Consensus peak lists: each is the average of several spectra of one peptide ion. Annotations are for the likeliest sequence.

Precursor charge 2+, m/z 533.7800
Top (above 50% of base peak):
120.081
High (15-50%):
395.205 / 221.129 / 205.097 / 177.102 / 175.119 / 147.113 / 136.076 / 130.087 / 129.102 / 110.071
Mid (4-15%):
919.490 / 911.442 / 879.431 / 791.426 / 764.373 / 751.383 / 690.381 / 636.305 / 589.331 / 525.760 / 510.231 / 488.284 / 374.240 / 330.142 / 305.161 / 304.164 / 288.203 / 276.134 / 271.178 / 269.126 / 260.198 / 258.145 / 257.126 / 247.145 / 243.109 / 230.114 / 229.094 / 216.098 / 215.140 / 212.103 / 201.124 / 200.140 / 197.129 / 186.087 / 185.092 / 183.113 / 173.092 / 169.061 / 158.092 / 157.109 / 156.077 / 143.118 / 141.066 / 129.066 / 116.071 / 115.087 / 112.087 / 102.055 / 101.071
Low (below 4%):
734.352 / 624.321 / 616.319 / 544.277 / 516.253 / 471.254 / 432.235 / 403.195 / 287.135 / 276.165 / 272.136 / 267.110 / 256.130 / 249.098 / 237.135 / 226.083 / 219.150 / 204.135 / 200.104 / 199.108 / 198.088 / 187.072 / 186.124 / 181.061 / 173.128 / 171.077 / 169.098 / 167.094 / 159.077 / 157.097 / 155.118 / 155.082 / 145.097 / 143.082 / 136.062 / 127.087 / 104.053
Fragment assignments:
mz,ion
120.081,imm(F)
129.102,y(1)-H2O+
130.087,y(1)-NH3+
147.113,y(1)+
177.102,a(2)+
205.097,b(2)+
212.103,int GAT-H2O
230.114,int GAT
260.198,y(2)+
276.134,b(3)+
330.142,int TNN
374.240,y(3)+
471.254,y(4)-NH3+
488.284,y(4)+
589.331,y(5)+
690.381,y(6)+
791.426,y(7)+
919.490,y(9)+
Suggested sequence: FGATTTNNIK (prob. 99%)
Elemental formula: C46H75N13O16
Monoisotopic mass: 1065.5455 Da
Share of listed intensity explained: 36%
Bond coverage: 9 of 9
Stretches of unproven order: none

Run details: Organism(s): Escherichia coli. Fragmentation by HCD.